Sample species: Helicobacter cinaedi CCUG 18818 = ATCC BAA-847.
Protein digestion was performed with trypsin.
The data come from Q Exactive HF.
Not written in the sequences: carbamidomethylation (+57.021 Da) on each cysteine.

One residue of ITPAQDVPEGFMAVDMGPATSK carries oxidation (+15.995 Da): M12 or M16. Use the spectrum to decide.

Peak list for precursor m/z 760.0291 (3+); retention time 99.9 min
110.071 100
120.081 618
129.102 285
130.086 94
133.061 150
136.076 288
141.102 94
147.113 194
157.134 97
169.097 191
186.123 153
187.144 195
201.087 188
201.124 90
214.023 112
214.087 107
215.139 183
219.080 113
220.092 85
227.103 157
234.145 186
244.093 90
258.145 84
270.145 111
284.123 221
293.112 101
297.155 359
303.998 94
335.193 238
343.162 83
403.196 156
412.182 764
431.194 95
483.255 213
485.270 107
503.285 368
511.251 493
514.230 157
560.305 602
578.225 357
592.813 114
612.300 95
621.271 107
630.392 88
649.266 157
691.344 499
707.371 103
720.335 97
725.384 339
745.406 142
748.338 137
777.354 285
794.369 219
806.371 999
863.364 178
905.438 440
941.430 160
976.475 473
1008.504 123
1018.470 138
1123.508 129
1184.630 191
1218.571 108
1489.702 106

So it is M12: ITPAQDVPEGFM(ox)AVDMGPATSK. It is M12, and not M16, that fits y7 at 691.344, y8 at 806.371 and y10 at 976.475.

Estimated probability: 99%
Labelled peaks: imm(F) 120.081; y1-18 129.102; y1-17 130.086; internal PA-28 141.102; y1 147.113; internal PA 169.097; a2 187.144; b2 215.139; internal M(ox)A 219.080; internal PE 227.103; y2 234.145; internal QD 244.093; internal TPA 270.145; internal PEG 284.123; internal PAQ 297.155; y3 335.193; internal QDV 343.162; internal PAQD 412.182; internal PEGF 431.194; y5-18 485.270; y5 503.285; internal PAQDV 511.251; y6 560.305; internal PEGFM(ox) 578.225; internal PEGFM(ox)A 649.266; y7 691.344; b7-18 707.371; b7 725.384; y15^2+ 777.354; y8 806.371; y9 905.438; y10 976.475; b10 1008.504; y11 1123.508; y15-64 1489.702